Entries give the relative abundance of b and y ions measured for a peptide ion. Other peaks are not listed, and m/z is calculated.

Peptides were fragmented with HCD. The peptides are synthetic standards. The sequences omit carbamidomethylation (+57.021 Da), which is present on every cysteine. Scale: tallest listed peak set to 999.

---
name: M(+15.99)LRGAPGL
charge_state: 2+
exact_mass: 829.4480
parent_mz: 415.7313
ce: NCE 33
peaks:
  - {mass: 132.102, relInt: 270, ion: "y(1)"}
  - {mass: 189.123, relInt: 30, ion: "y(2)"}
  - {mass: 273.147, relInt: 50, ion: "b(5) 2+"}
  - {mass: 286.176, relInt: 400, ion: "y(3)"}
  - {mass: 321.673, relInt: 30, ion: "b(6) 2+"}
  - {mass: 350.184, relInt: 10, ion: "b(7) 2+"}
  - {mass: 417.228, relInt: 30, ion: "b(3)"}
  - {mass: 474.249, relInt: 80, ion: "b(4)"}
  - {mass: 545.286, relInt: 999, ion: "b(5)"}
  - {mass: 570.336, relInt: 60, ion: "y(6)"}
  - {mass: 683.420, relInt: 30, ion: "y(7)"}
  - {mass: 699.361, relInt: 470, ion: "b(7)"}

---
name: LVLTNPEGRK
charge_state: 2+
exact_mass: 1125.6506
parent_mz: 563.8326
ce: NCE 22
peaks:
  - {mass: 147.113, relInt: 130, ion: "y(1)"}
  - {mass: 213.160, relInt: 470, ion: "b(2)"}
  - {mass: 326.244, relInt: 170, ion: "b(3)"}
  - {mass: 350.690, relInt: 30, ion: "y(6) 2+"}
  - {mass: 360.235, relInt: 70, ion: "y(3)"}
  - {mass: 401.214, relInt: 130, ion: "y(7) 2+"}
  - {mass: 427.292, relInt: 110, ion: "b(4)"}
  - {mass: 457.756, relInt: 999, ion: "y(8) 2+"}
  - {mass: 489.278, relInt: 20, ion: "y(4)"}
  - {mass: 490.780, relInt: 30, ion: "b(9) 2+"}
  - {mass: 507.291, relInt: 180, ion: "y(9) 2+"}
  - {mass: 541.334, relInt: 120, ion: "b(5)"}
  - {mass: 586.331, relInt: 639, ion: "y(5)"}
  - {mass: 700.374, relInt: 240, ion: "y(6)"}
  - {mass: 767.430, relInt: 20, ion: "b(7)"}
  - {mass: 801.421, relInt: 380, ion: "y(7)"}
  - {mass: 914.505, relInt: 460, ion: "y(8)"}

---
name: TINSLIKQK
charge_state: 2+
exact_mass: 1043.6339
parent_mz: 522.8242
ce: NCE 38
peaks:
  - {mass: 147.113, relInt: 171, ion: "y(1)"}
  - {mass: 215.139, relInt: 670, ion: "b(2)"}
  - {mass: 275.171, relInt: 486, ion: "y(2)"}
  - {mass: 329.182, relInt: 131, ion: "b(3)"}
  - {mass: 358.737, relInt: 66, ion: "y(6) 2+"}
  - {mass: 403.266, relInt: 999, ion: "y(3)"}
  - {mass: 415.758, relInt: 105, ion: "y(7) 2+"}
  - {mass: 416.214, relInt: 79, ion: "b(4)"}
  - {mass: 472.300, relInt: 26, ion: "y(8) 2+"}
  - {mass: 516.350, relInt: 473, ion: "y(4)"}
  - {mass: 529.298, relInt: 26, ion: "b(5)"}
  - {mass: 629.434, relInt: 197, ion: "y(5)"}
  - {mass: 716.466, relInt: 329, ion: "y(6)"}
  - {mass: 830.509, relInt: 776, ion: "y(7)"}
  - {mass: 943.594, relInt: 13, ion: "y(8)"}

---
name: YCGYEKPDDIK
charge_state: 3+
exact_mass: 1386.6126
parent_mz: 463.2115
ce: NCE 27
peaks:
  - {mass: 147.113, relInt: 320, ion: "y(1)"}
  - {mass: 260.197, relInt: 999, ion: "y(2)"}
  - {mass: 294.155, relInt: 90, ion: "y(5) 2+"}
  - {mass: 324.101, relInt: 330, ion: "b(2)"}
  - {mass: 358.203, relInt: 30, ion: "y(6) 2+"}
  - {mass: 375.224, relInt: 70, ion: "y(3)"}
  - {mass: 381.123, relInt: 150, ion: "b(3)"}
  - {mass: 422.724, relInt: 40, ion: "y(7) 2+"}
  - {mass: 490.251, relInt: 30, ion: "y(4)"}
  - {mass: 504.256, relInt: 70, ion: "y(8) 2+"}
  - {mass: 532.767, relInt: 909, ion: "y(9) 2+"}
  - {mass: 544.186, relInt: 30, ion: "b(4)"}
  - {mass: 564.719, relInt: 150, ion: "b(9) 2+"}
  - {mass: 587.304, relInt: 470, ion: "y(5)"}
  - {mass: 612.782, relInt: 929, ion: "y(10) 2+"}
  - {mass: 673.229, relInt: 30, ion: "b(5)"}
  - {mass: 715.398, relInt: 100, ion: "y(6)"}
  - {mass: 801.324, relInt: 10, ion: "b(6)"}
  - {mass: 844.441, relInt: 90, ion: "y(7)"}
  - {mass: 1007.504, relInt: 20, ion: "y(8)"}
  - {mass: 1128.430, relInt: 20, ion: "b(9)"}

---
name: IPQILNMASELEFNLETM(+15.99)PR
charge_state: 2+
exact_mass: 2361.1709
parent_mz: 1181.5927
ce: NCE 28
peaks:
  - {mass: 175.119, relInt: 40, ion: "y(1)"}
  - {mass: 211.144, relInt: 80, ion: "b(2)"}
  - {mass: 272.172, relInt: 390, ion: "y(2)"}
  - {mass: 339.203, relInt: 909, ion: "b(3)"}
  - {mass: 419.207, relInt: 190, ion: "y(3)"}
  - {mass: 452.287, relInt: 999, ion: "b(4)"}
  - {mass: 520.255, relInt: 270, ion: "y(4)"}
  - {mass: 565.371, relInt: 480, ion: "b(5)"}
  - {mass: 649.297, relInt: 380, ion: "y(5)"}
  - {mass: 679.414, relInt: 320, ion: "b(6)"}
  - {mass: 762.381, relInt: 170, ion: "y(6)"}
  - {mass: 810.454, relInt: 380, ion: "b(7)"}
  - {mass: 876.424, relInt: 340, ion: "y(7)"}
  - {mass: 881.491, relInt: 320, ion: "b(8)"}
  - {mass: 968.523, relInt: 100, ion: "b(9)"}
  - {mass: 1023.493, relInt: 430, ion: "y(8)"}
  - {mass: 1076.524, relInt: 40, ion: "y(18) 2+"}
  - {mass: 1097.566, relInt: 230, ion: "b(10)"}
  - {mass: 1125.051, relInt: 390, ion: "y(19) 2+"}
  - {mass: 1152.535, relInt: 390, ion: "y(9)"}
  - {mass: 1210.650, relInt: 140, ion: "b(11)"}
  - {mass: 1265.620, relInt: 320, ion: "y(10)"}
  - {mass: 1339.693, relInt: 150, ion: "b(12)"}
  - {mass: 1394.662, relInt: 160, ion: "y(11)"}
  - {mass: 1481.694, relInt: 430, ion: "y(12)"}
  - {mass: 1552.731, relInt: 350, ion: "y(13)"}
  - {mass: 1683.772, relInt: 80, ion: "y(14)"}
  - {mass: 1797.815, relInt: 90, ion: "y(15)"}

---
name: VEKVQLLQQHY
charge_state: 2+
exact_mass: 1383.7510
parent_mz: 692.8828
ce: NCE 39
peaks:
  - {mass: 182.081, relInt: 50, ion: "y(1)"}
  - {mass: 229.118, relInt: 200, ion: "b(2)"}
  - {mass: 319.140, relInt: 999, ion: "y(2)"}
  - {mass: 357.213, relInt: 180, ion: "b(3)"}
  - {mass: 447.199, relInt: 100, ion: "y(3)"}
  - {mass: 456.282, relInt: 270, ion: "b(4)"}
  - {mass: 575.257, relInt: 70, ion: "y(4)"}
  - {mass: 578.827, relInt: 10, ion: "y(9) 2+"}
  - {mass: 584.340, relInt: 40, ion: "b(5)"}
  - {mass: 688.341, relInt: 150, ion: "y(5)"}
  - {mass: 697.424, relInt: 30, ion: "b(6)"}
  - {mass: 801.425, relInt: 90, ion: "y(6)"}
  - {mass: 810.508, relInt: 20, ion: "b(7)"}
  - {mass: 929.484, relInt: 50, ion: "y(7)"}
  - {mass: 1028.552, relInt: 60, ion: "y(8)"}
  - {mass: 1156.647, relInt: 40, ion: "y(9)"}

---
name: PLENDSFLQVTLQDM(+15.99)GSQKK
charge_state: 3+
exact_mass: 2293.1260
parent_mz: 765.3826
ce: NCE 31
peaks:
  - {mass: 147.113, relInt: 234, ion: "y(1)"}
  - {mass: 211.144, relInt: 723, ion: "b(2)"}
  - {mass: 275.208, relInt: 128, ion: "y(2)"}
  - {mass: 340.187, relInt: 404, ion: "b(3)"}
  - {mass: 347.681, relInt: 128, ion: "y(6) 2+"}
  - {mass: 403.266, relInt: 64, ion: "y(3)"}
  - {mass: 454.230, relInt: 213, ion: "b(4)"}
  - {mass: 469.224, relInt: 106, ion: "y(8) 2+"}
  - {mass: 490.298, relInt: 42, ion: "y(4)"}
  - {mass: 525.766, relInt: 191, ion: "y(9) 2+"}
  - {mass: 547.320, relInt: 255, ion: "y(5)"}
  - {mass: 569.257, relInt: 468, ion: "b(5)"}
  - {mass: 576.290, relInt: 255, ion: "y(10) 2+"}
  - {mass: 625.824, relInt: 191, ion: "y(11) 2+"}
  - {mass: 656.289, relInt: 255, ion: "b(6)"}
  - {mass: 689.853, relInt: 128, ion: "y(12) 2+"}
  - {mass: 694.355, relInt: 425, ion: "y(6)"}
  - {mass: 746.395, relInt: 298, ion: "y(13) 2+"}
  - {mass: 803.357, relInt: 935, ion: "b(7)"}
  - {mass: 809.382, relInt: 574, ion: "y(7)"}
  - {mass: 819.930, relInt: 106, ion: "y(14) 2+"}
  - {mass: 863.446, relInt: 234, ion: "y(15) 2+"}
  - {mass: 916.441, relInt: 446, ion: "b(8)"}
  - {mass: 920.959, relInt: 149, ion: "y(16) 2+"}
  - {mass: 937.441, relInt: 786, ion: "y(8)"}
  - {mass: 977.981, relInt: 276, ion: "y(17) 2+"}
  - {mass: 1042.502, relInt: 510, ion: "y(18) 2+"}
  - {mass: 1044.500, relInt: 574, ion: "b(9)"}
  - {mass: 1050.525, relInt: 617, ion: "y(9)"}
  - {mass: 1099.044, relInt: 170, ion: "y(19) 2+"}
  - {mass: 1143.568, relInt: 128, ion: "b(10)"}
  - {mass: 1151.573, relInt: 999, ion: "y(10)"}
  - {mass: 1244.616, relInt: 42, ion: "b(11)"}
  - {mass: 1250.641, relInt: 404, ion: "y(11)"}
  - {mass: 1378.699, relInt: 106, ion: "y(12)"}
  - {mass: 1491.784, relInt: 85, ion: "y(13)"}